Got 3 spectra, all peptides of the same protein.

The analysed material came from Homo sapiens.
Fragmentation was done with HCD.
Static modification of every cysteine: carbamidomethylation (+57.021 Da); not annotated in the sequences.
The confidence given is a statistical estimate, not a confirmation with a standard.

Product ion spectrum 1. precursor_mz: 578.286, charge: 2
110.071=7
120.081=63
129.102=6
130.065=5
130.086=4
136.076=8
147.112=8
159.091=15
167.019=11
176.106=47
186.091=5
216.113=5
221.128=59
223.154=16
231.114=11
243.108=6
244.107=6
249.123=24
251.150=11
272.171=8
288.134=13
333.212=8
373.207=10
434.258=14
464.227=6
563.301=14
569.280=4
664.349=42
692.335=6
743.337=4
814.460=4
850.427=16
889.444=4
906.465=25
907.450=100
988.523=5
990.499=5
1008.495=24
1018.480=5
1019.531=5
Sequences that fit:
1. FTGWTETSVK, 99%
Assigned peaks: [(120.081, "imm(F)"), (129.102, "y(1)-H2O"), (130.086, "y(1)-NH3"), (147.112, "y(1)"), (159.091, "imm(W)"), (216.113, "int(GW-CO)"), (221.128, "a(2)"), (231.114, "b(2)-H2O"), (244.107, "int(GW)"), (249.123, "b(2)"), (288.134, "b(3)-H2O"), (333.212, "y(3)"), (434.258, "y(4)"), (563.301, "y(5)"), (569.280, "parent-H2O^2+"), (664.349, "y(6)"), (850.427, "y(7)"), (889.444, "y(8)-H2O"), (907.450, "y(8)"), (1008.495, "y(9)")]

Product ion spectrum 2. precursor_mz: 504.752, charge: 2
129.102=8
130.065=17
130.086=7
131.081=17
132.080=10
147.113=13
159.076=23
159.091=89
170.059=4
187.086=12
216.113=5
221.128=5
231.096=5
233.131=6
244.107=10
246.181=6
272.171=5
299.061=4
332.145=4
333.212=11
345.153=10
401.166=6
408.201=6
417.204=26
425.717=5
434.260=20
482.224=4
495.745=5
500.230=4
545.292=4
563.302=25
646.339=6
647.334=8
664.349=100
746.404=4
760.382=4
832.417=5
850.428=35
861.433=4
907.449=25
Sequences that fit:
1. TGWTETSVK, 99%
Assigned peaks: [(129.102, "y(1)-H2O"), (130.086, "y(1)-NH3"), (131.081, "a(2)"), (147.113, "y(1)"), (159.076, "b(2)"), (159.091, "imm(W)"), (216.113, "int(GW-CO)"), (231.096, "int(TE)"), (244.107, "int(GW)"), (246.181, "y(2)"), (332.145, "int(TET)"), (333.212, "y(3)"), (345.153, "b(3)"), (417.204, "y(7)-NH3^2+"), (425.717, "y(7)^2+"), (434.260, "y(4)"), (495.745, "parent-H2O^2+"), (545.292, "y(5)-H2O"), (563.302, "y(5)"), (646.339, "y(6)-H2O"), (664.349, "y(6)"), (832.417, "y(7)-H2O"), (850.428, "y(7)"), (907.449, "y(8)")]

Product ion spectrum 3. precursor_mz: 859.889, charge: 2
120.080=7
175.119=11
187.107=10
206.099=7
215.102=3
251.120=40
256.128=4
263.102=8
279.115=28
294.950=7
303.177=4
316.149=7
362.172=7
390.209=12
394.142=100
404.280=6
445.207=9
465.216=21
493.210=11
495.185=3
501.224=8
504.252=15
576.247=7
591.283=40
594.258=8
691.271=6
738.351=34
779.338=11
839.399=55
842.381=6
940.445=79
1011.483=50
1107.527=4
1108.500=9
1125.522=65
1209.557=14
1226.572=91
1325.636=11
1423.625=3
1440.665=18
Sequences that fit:
1. MFDVTNATTFSNSQR, 99%
Assigned peaks: [(120.080, "imm(F)"), (175.119, "y(1)"), (187.107, "int(DV-CO)"), (215.102, "int(DV)"), (251.120, "a(2)"), (263.102, "int(FD)"), (279.115, "b(2)"), (303.177, "y(2)"), (316.149, "int(DVT)"), (362.172, "int(FDV)"), (390.209, "y(3)"), (394.142, "b(3)"), (465.216, "a(4)"), (493.210, "b(4)"), (504.252, "y(4)"), (576.247, "b(5)-H2O"), (591.283, "y(5)"), (594.258, "b(5)"), (691.271, "b(6)-NH3"), (738.351, "y(6)"), (779.338, "b(7)"), (839.399, "y(7)"), (940.445, "y(8)"), (1011.483, "y(9)"), (1108.500, "y(10)-NH3"), (1125.522, "y(10)"), (1209.557, "y(11)-NH3"), (1226.572, "y(11)"), (1325.636, "y(12)"), (1440.665, "y(13)")]

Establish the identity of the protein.
Ras-related protein Rab-7L1 (RAB29, O14966).

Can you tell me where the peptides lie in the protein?
MFDVTNATTFSNSQR (87-101), FTGWTETSVK (148-157), TGWTETSVK (149-157).

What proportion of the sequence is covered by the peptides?
The sequence coverage is 25 of 203 residues, equal to 12%.